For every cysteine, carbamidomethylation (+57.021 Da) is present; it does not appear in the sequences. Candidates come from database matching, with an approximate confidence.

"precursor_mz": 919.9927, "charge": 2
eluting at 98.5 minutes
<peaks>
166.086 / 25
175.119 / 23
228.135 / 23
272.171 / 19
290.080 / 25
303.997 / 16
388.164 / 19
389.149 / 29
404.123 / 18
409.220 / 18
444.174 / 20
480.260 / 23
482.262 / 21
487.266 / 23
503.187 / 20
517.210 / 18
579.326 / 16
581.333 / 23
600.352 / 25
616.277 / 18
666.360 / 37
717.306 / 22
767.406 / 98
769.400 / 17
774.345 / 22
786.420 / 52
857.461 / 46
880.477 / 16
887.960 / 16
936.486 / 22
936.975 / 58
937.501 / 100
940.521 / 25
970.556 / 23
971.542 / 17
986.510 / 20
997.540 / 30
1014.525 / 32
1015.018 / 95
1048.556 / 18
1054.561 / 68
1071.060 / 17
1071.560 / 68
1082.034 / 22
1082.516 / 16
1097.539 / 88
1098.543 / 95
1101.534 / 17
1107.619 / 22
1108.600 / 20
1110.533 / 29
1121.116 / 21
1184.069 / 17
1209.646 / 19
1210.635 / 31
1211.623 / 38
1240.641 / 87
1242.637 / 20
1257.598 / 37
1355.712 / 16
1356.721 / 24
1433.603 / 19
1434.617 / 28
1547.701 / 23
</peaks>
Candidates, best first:
1. DILGTVWGGPANLEAVAR | highly likely, 90%
Precursor mass error: +1.2 ppm
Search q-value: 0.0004
Neutral mass: 1837.971 Da
Annotated peaks: y1 = 175.12, y9 = 940.52, y10 = 997.54, y11 = 1054.56, y12 = 1240.64, b5-H2O = 482.26, b6-H2O = 581.33, b7-H2O = 767.41
Further peaks fit a co-eluting peptide: LNCEVLGVSVDSQFTHLAWINTPR, 3+, precursor 919.47. Ions: b2 = 228.14, y2 = 272.17, b3 = 388.16, b4 = 517.21, b5 = 616.28, y6 = 786.42, y7 = 857.46, y11 = 1355.71

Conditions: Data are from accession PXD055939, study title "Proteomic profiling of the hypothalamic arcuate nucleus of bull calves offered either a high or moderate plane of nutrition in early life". Sample organism: Bos taurus. Conditions of this sample: material: hypothalamic arcuate nucleus. Enzyme used for proteolysis: trypsin. Fragmentation was carried out by HCD, with Q Exactive HF as the instrument.